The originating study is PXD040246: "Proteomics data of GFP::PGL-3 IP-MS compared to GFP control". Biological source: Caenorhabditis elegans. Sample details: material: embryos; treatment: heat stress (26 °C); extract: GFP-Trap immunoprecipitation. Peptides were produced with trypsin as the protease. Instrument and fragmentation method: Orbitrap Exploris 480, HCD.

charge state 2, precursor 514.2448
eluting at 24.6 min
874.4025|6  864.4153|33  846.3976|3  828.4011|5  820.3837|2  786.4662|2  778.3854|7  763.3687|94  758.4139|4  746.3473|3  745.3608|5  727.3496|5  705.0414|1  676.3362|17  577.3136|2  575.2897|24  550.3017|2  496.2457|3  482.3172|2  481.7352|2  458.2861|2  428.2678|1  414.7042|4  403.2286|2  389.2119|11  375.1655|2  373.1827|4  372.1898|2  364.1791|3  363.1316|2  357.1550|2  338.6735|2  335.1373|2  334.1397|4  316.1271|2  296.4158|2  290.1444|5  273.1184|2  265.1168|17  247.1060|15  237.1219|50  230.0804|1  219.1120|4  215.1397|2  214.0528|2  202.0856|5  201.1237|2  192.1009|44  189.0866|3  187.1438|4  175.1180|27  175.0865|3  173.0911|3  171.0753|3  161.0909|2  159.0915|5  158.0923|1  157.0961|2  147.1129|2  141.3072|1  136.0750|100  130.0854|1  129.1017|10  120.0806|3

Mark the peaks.
136.0750 immonium Y
158.0923 y1-NH3
159.0915 immonium W
161.0909 int TS-CO
171.0753 int TS-H2O
175.1180 y1
189.0866 int TS
237.1219 a2
247.1060 b2-H2O
265.1168 b2
273.1184 y2-NH3
290.1444 y2
334.1397 b3-H2O
338.6735 y5^2
357.1550 int STW-H2O
372.1898 y3-NH3
373.1827 y6-H2O^2
375.1655 int STW
389.2119 y3
575.2897 y4
676.3362 y5
745.3608 y6-H2O
746.3473 y6-NH3
763.3687 y6
846.3976 y7-H2O
864.4153 y7

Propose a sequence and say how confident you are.
YTSTWVDR [99%]

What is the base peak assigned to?
The annotation at m/z 136.0750 is immonium Y, which stands for the immonium ion of tyrosine.